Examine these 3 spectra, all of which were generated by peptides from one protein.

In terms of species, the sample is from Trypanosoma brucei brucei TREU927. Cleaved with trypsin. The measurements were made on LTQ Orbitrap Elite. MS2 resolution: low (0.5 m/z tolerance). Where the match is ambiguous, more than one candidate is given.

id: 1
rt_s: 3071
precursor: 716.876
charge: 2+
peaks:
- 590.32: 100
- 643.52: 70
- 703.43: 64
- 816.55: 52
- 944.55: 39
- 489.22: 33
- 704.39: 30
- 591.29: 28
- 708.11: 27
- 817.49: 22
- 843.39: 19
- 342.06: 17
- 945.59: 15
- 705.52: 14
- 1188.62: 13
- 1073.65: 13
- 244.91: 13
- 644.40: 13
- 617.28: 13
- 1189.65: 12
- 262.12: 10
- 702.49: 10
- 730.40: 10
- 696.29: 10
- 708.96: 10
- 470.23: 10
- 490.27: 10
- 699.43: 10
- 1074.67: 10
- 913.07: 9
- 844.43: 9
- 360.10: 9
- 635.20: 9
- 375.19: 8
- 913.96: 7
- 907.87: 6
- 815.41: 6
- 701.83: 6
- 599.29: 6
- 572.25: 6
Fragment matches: 262.12: y2, 375.19: y3, 590.32: y5, 703.43: y6, 816.55: y7, 944.55: y8, 1073.65: y9, 1188.62: y10, 643.52: y11^2, 360.10: b3, 617.28: b5, 730.40: b6, 843.39: b7, 572.25: y5-H2O, 342.06: b3-H2O, 599.29: b5-H2O, 815.41: a7, 489.22: b4 or y4, 708.11: precursor-H2O^2, 591.29: y5 iso1, 704.39: y6 iso1, 817.49: y7 iso1, 844.43: b7 iso1, 945.59: y8 iso1, 1074.67: y9 iso1, 1189.65: y10 iso1
Proposed peptides: {"FPDEQLITNLSR": "99%"}

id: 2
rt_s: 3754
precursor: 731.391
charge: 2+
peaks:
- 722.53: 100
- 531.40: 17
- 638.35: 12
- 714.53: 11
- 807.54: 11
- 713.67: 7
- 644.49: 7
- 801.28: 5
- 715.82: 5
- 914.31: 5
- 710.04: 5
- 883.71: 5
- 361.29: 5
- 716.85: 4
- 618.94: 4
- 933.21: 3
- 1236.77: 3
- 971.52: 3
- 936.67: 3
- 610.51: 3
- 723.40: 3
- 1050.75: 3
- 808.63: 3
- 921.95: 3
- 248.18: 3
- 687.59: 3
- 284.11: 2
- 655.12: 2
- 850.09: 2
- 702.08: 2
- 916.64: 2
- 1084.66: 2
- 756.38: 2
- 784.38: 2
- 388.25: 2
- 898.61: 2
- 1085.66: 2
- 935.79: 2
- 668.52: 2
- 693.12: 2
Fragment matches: 248.18: y2, 361.29: y3, 531.40: y5, 644.49: y6, 807.54: y7, 936.67: y8, 1050.75: y9, 1236.77: y10, 618.94: y10^2, 638.35: b5-NH3, 801.28: b6-NH3, 971.52: b8-NH3, 1084.66: b9-NH3, 722.53: precursor-H2O^2, 808.63: y7 iso1
Proposed peptides: {"QPWNEYIGLLTK": "99%"}

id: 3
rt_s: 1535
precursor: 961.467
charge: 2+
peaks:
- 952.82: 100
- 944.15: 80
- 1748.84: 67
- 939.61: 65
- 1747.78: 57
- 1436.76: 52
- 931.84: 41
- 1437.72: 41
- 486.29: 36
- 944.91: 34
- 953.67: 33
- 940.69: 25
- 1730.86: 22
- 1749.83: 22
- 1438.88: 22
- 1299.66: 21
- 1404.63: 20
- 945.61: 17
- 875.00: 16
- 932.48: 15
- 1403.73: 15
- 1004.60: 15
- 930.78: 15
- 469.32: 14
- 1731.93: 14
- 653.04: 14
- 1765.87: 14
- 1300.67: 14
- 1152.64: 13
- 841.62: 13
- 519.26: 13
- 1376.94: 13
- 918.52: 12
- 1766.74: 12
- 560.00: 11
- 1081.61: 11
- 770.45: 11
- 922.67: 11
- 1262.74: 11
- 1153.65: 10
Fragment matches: 519.26: y4, 918.52: y7, 1081.61: y8, 1152.64: y9, 1299.66: y10, 1436.76: y11, 1765.87: y14, 486.29: b4, 770.45: b6, 841.62: b7, 1004.60: b8, 560.00: b9^2, 653.04: b10^2, 1403.73: b11, 1747.78: b14, 1748.84: y14-NH3, 469.32: b4-NH3, 1730.86: b14-NH3, 952.82: precursor-H2O^2, 1153.65: y9 iso1, 1300.67: y10 iso1, 1437.72: y11 iso1, 1731.93: b14-NH3 iso1, 1749.83: y14-NH3 iso1, 1766.74: y14 iso1
Proposed peptides: {"RTVEHFAYNWVQTDR": "99%"}

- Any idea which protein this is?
  Mitochondrial ribosomal protein S18 (Tb10.6k15.3900, Q38AS2).

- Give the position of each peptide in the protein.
  QPWNEYIGLLTK (21-32), FPDEQLITNLSR (71-82), RTVEHFAYNWVQTDR (203-217).

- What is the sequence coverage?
  They account for 39 of the protein's 320 residues (12%).